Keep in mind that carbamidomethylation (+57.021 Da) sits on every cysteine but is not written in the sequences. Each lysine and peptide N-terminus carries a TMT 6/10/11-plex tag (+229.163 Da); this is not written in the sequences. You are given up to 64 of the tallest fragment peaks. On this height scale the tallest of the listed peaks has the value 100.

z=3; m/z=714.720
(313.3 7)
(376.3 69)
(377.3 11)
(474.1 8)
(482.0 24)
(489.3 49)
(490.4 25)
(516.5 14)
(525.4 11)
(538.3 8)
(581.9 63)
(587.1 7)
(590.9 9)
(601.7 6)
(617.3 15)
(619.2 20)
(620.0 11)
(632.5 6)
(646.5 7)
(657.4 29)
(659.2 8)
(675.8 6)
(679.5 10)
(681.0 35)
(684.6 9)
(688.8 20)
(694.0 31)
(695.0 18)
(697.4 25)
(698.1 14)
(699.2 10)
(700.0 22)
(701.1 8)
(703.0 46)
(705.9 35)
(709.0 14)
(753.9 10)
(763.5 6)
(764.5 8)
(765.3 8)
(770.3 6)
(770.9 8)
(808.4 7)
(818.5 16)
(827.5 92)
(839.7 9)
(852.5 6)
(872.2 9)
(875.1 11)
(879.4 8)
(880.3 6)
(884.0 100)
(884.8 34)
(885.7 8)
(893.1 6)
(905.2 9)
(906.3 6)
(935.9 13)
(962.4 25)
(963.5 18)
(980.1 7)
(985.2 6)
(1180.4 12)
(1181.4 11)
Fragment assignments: 376.3 (y1), 377.3 (y1 isotope), 489.3 (y2), 525.4 (b8-H2O++), 538.3 (y7++), 581.9 (y8++), 590.9 (b9++), 617.3 (y3), 619.2 (b10++), 632.5 (y9++), 709.0 (precursor-H2O+++), 763.5 (b12++), 808.4 (b5), 818.5 (b13-H2O++), 827.5 (b13++), 875.1 (b14-H2O++), 879.4 (b6), 884.0 (b14++), 905.2 (y5), 962.4 (y6), 963.5 (y6 isotope), 1180.4 (b9), 1181.4 (b9 isotope)
Candidate peptides: {"TGCFIATSIGCQQLK": "secure, 99%"}
PTMs: only the fixed ones | Bond coverage: 9 of 14 | Protein: Receptor-type tyrosine-protein phosphatase R (Ptprr, Q62132) | Measured neutral mass: 2141.138 Da | Stretches of unproven order: T1-I5, C11-Q12

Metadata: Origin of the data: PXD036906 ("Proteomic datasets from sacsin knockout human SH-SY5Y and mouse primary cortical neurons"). Source species: Mus musculus. The proteins underwent trypsin digestion. Fragmentation type: CID. MS2 resolution: low (0.5 m/z tolerance).